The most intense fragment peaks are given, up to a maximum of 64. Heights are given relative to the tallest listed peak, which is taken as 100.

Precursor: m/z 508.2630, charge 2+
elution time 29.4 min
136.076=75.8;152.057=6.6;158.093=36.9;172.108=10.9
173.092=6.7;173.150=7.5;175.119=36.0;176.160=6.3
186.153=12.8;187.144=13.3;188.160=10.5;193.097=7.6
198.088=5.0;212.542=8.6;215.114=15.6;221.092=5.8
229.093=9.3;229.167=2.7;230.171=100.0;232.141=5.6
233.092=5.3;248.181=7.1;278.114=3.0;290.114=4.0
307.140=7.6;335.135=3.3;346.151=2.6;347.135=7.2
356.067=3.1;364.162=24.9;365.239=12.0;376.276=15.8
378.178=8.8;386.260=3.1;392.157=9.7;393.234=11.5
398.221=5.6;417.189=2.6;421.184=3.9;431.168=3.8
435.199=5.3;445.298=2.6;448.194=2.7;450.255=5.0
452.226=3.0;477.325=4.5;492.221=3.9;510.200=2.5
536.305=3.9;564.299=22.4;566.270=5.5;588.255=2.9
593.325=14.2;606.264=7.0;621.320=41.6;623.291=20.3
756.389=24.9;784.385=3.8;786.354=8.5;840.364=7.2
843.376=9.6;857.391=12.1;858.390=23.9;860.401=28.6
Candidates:
1. [+229.1629]-YGGGGYGR, confident, 99%
Bonds covered: 6 of 7; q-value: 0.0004; From protein: Serine/arginine-rich splicing factor 2 (Srsf2, Q62093); Position in protein: 110-117; Measured neutral mass: 1014.511 Da; Residues whose order the peaks leave open: none
Assigned peaks:
Y immonium 136.076
y1-NH3 158.093
y1 175.119
int(GY-CO) 193.097
y2-NH3 215.114
int(GY) 221.092
int(GGGG) 229.093
tag ion 230.171
y2 232.141
int(GGY) 278.114
int(GGGY) 335.135
a1 365.239
y3-NH3 378.178
b1 393.234
y4-NH3 435.199
b2 450.255
y4 452.226
y5-NH3 492.221
a4 536.305
b4 564.299
y6 566.270
a5 593.325
y7-NH3 606.264
b5 621.320
y7 623.291
a6 756.389
b6 784.385

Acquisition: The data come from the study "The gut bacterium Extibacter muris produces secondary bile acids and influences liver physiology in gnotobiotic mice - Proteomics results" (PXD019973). organism=Mus musculus. Conditions of this sample: material: liver. The enzyme used for digestion was trypsin. Data were collected on Q Exactive HF.